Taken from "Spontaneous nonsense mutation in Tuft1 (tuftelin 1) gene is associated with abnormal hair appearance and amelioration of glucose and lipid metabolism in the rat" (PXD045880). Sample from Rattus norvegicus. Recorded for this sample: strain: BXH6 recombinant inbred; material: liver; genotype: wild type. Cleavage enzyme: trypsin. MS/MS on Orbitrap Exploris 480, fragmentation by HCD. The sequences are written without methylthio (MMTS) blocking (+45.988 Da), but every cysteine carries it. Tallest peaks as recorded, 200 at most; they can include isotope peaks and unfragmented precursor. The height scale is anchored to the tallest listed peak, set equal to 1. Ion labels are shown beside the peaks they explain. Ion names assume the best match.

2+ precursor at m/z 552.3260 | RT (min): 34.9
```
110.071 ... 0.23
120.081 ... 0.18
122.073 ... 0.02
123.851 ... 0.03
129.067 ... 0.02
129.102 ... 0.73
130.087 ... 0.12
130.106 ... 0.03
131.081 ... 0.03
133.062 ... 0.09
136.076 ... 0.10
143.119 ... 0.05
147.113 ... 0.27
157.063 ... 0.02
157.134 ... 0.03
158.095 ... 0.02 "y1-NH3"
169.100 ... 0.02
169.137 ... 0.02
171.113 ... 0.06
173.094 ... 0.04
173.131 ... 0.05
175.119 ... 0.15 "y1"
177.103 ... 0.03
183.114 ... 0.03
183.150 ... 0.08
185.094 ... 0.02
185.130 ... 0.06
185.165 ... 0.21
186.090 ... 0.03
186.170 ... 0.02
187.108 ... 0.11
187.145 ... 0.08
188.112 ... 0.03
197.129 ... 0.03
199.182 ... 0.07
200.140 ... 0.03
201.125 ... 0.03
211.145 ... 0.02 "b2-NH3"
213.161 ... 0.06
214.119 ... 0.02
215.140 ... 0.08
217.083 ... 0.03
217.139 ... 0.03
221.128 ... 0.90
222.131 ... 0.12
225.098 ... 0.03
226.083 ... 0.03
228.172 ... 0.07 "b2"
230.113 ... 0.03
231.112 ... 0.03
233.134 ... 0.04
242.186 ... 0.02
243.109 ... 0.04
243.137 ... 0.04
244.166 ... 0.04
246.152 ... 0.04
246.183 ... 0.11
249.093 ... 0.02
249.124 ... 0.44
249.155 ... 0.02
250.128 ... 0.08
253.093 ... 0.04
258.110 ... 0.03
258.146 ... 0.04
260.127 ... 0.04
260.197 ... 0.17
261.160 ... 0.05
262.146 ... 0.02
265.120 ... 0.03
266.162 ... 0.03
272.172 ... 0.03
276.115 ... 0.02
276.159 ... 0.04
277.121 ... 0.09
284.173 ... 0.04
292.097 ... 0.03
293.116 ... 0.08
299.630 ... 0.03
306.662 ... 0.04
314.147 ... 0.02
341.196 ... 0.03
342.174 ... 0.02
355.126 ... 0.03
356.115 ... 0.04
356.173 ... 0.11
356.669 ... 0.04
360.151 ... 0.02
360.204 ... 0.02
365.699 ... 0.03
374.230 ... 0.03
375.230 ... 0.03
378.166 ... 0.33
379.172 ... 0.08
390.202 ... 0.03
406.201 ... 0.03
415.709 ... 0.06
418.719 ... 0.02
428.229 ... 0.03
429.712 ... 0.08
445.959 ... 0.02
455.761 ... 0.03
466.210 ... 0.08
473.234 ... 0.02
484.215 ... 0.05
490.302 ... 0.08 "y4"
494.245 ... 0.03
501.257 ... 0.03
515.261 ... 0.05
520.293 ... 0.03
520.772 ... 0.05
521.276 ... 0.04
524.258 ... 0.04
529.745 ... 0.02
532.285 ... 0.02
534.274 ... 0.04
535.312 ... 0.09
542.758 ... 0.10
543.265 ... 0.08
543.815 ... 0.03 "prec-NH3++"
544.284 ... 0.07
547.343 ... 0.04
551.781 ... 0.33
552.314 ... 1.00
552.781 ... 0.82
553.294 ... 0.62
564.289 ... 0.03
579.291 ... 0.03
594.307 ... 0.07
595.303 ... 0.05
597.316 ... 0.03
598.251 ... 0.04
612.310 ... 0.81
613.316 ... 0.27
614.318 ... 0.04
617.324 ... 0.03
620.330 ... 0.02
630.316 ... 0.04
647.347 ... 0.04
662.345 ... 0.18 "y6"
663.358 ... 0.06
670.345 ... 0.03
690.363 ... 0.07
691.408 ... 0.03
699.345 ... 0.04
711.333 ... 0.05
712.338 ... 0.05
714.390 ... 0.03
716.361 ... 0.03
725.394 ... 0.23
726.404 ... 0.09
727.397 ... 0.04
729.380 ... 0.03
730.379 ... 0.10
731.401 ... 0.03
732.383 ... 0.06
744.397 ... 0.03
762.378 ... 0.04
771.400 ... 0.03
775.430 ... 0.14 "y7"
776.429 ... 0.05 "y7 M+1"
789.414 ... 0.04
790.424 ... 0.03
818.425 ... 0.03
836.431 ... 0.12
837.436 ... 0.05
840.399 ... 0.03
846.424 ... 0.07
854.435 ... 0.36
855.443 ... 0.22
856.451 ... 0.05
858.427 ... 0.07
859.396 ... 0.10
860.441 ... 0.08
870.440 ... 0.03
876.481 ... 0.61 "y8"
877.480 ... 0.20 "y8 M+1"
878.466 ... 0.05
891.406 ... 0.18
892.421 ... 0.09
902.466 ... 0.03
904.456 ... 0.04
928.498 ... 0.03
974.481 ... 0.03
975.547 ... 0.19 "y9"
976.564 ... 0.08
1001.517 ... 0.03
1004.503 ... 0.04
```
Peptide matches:
1. KVTLGDTLTR: 90%
Modified residues: none
Monoisotopic mass: 1102.6346 Da
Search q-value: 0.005
From protein: Apoptotic chromatin condensation inducer in the nucleus (Acin1, E9PST5)
Species: Rattus norvegicus
Precursor neutral mass: 1102.637 Da